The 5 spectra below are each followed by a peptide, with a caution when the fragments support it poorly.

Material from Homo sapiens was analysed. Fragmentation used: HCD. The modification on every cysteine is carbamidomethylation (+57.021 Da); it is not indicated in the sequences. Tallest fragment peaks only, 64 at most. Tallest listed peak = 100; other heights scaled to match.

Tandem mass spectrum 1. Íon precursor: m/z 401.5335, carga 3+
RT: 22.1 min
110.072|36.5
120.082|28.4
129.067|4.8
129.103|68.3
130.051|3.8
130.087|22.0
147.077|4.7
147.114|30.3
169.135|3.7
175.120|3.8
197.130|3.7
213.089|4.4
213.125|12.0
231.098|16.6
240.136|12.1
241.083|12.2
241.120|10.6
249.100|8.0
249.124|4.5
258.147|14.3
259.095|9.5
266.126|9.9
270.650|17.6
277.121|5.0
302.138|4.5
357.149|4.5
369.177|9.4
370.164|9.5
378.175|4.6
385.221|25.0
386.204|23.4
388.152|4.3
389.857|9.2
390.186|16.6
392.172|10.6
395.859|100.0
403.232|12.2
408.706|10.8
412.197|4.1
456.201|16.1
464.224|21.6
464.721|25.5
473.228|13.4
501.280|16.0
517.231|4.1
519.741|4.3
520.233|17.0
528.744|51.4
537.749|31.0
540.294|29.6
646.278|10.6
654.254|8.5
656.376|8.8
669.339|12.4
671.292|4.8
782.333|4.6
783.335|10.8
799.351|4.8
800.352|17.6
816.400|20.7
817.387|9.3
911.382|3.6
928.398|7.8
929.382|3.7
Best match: KEEFEHQQK, near certain, 99%
Monoisotopic mass: 1201.5728 Da
Peaks accounted for: y1 at 147.114, y3 at 403.232, y4 at 540.294, y4++ at 270.650, y5 at 669.339, y6 at 816.400, y6++ at 408.706, y7++ at 473.228, y8++ at 537.749, b2 at 258.147, b8++ at 528.744, y1-H2O at 129.103, y1-NH3 at 130.087, y3-H2O at 385.221, y3-NH3 at 386.204, y7-H2O++ at 464.224, b2-H2O at 240.136, b2-NH3 at 241.120, b3-H2O at 369.177, b3-NH3 at 370.164, b4-NH3 at 517.231, b5-NH3 at 646.278, b6-NH3 at 783.335, b6-NH3++ at 392.172, b7-NH3++ at 456.201, b8-H2O++ at 519.741, b8-NH3++ at 520.233, precursor-NH3+++ at 395.859, int. EE-CO at 231.098, int. EE-H2O at 241.083, int. EF-CO at 249.124, int. EE at 259.095, int. HQ at 266.126, int. EF at 277.121, immonium H at 110.072, immonium F at 120.082

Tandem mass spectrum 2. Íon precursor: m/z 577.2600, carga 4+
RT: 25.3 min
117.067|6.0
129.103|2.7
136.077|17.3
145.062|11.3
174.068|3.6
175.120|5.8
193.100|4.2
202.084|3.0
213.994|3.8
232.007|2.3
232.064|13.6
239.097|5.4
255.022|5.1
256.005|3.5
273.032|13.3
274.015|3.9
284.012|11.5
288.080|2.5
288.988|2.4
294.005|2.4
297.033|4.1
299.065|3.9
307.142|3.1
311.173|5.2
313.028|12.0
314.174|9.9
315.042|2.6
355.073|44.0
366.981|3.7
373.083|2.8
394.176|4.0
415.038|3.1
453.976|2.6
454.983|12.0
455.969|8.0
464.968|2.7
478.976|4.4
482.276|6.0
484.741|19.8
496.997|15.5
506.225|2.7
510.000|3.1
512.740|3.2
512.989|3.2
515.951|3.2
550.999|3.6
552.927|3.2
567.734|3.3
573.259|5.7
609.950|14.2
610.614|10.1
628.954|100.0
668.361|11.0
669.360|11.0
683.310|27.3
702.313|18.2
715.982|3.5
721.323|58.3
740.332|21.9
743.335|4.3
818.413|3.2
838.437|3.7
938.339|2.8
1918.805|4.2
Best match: SGGYGGSRSEFRNGGYGRDGGGR, likely, 65% or something else, long shot, 35%
Peaks accounted for: y1 at 175.120, y17+++ at 609.950, y18+++ at 628.954, y20+++ at 702.313, y21+++ at 721.323, y22+++ at 740.332, b2 at 145.062, b3 at 202.084, a2 at 117.067, immonium Y at 136.077

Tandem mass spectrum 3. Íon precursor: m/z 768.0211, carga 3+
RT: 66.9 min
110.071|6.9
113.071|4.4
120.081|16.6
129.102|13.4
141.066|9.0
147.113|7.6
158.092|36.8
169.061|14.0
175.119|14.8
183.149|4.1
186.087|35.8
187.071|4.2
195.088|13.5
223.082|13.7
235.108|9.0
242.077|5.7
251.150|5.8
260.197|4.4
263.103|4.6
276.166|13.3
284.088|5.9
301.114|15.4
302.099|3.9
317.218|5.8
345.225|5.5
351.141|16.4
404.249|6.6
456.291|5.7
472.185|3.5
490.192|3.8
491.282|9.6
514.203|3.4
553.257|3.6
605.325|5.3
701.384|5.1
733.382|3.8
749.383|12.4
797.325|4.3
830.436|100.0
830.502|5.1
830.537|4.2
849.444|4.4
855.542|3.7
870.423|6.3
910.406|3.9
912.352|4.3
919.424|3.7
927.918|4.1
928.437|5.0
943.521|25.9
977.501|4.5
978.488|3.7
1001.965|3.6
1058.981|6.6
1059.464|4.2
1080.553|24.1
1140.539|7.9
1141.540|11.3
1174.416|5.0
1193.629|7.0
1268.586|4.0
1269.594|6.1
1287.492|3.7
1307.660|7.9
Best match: NADFDGDEMNLHLPQSLETR, near certain, 99%
Monoisotopic mass: 2301.0332 Da
Peaks accounted for: y1 at 175.119, y2 at 276.166, y5 at 605.325, y6 at 733.382, y7 at 830.436, y8 at 943.521, y15++ at 870.423, y18++ at 1058.981, b2 at 186.087, b3 at 301.114, y16-NH3++ at 919.424, b2-NH3 at 169.061, b3-NH3 at 284.088, a2 at 158.092, int. AD at 187.071, int. DF-CO at 235.108, int. LH at 251.150, int. DF at 263.103, int. GDE at 302.099, immonium H at 110.071, immonium F at 120.081

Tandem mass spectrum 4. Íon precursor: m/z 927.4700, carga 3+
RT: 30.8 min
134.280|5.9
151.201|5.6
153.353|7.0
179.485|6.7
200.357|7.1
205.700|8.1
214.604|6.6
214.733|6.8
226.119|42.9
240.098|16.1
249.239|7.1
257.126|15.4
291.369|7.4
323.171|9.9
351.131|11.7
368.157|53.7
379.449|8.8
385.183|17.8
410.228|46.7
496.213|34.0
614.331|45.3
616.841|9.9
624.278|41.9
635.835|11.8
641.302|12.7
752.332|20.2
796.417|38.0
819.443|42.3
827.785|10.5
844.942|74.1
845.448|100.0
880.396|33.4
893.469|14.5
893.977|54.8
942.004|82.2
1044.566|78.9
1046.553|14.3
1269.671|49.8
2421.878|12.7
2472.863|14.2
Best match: QQQQQQQPPPPPQPQPQPPQPQPR with an M+1 precursor, long shot, 35% or QQQQQQQ(+0.98)PPPPPQPQPQPPQPQPR, long shot, 25% or QQQQQQ(+0.98)QPPPPPQPQPQPPQPQPR, long shot, 25%
Peaks accounted for, assuming the first: y7 at 819.443, y7++ at 410.228, y9 at 1044.566, y11 at 1269.671, y14++ at 796.417, y15++ at 844.942, y16++ at 893.469, y17++ at 942.004, b2 at 257.126, b3 at 385.183, b5 at 641.302, b2-NH3 at 240.098, b3-NH3 at 368.157, b4-NH3 at 496.213, b5-NH3 at 624.278, b6-NH3 at 752.332, b7-NH3 at 880.396, int. QP at 226.119, int. QPP at 323.171, int. PPPPPQ at 614.331, y15++ isotope at 845.448, y16++ isotope at 893.977

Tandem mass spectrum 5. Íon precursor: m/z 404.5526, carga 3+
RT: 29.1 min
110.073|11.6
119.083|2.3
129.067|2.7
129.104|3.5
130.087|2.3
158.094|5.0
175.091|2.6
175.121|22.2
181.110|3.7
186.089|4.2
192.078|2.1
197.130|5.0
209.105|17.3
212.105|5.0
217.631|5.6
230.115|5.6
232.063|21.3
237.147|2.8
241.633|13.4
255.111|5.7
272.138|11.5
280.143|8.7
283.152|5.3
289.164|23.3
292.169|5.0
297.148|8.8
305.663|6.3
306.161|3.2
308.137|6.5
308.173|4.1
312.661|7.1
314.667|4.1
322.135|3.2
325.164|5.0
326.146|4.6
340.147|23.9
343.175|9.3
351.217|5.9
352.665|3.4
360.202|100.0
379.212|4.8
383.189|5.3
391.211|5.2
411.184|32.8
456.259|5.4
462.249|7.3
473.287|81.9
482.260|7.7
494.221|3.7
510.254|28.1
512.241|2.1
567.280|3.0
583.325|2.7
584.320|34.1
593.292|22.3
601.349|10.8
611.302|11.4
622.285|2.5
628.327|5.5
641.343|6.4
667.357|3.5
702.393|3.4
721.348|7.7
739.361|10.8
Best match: MAHAVTQLANR, near certain, 99%
Monoisotopic mass: 1210.6241 Da
Peaks accounted for: y1 at 175.121, y2 at 289.164, y3 at 360.202, y4 at 473.287, y4++ at 237.147, y5 at 601.349, y6 at 702.393, b3 at 340.147, b4 at 411.184, b5 at 510.254, b6 at 611.302, b7 at 739.361, b9++ at 462.249, y1-NH3 at 158.094, y2-NH3 at 272.138, y3-NH3 at 343.175, y4-NH3 at 456.259, y5-NH3 at 584.320, b3-H2O at 322.135, b6-H2O at 593.292, b6-H2O++ at 297.148, b7-H2O at 721.348, a2 at 175.091, a4 at 383.189, a5 at 482.260, int. AH-CO at 181.110, int. AN at 186.089, int. AH at 209.105, int. TQ-H2O at 212.105, int. TQ at 230.115, int. AHA at 280.143, int. HAV at 308.173, int. AHAV at 379.212, immonium H at 110.073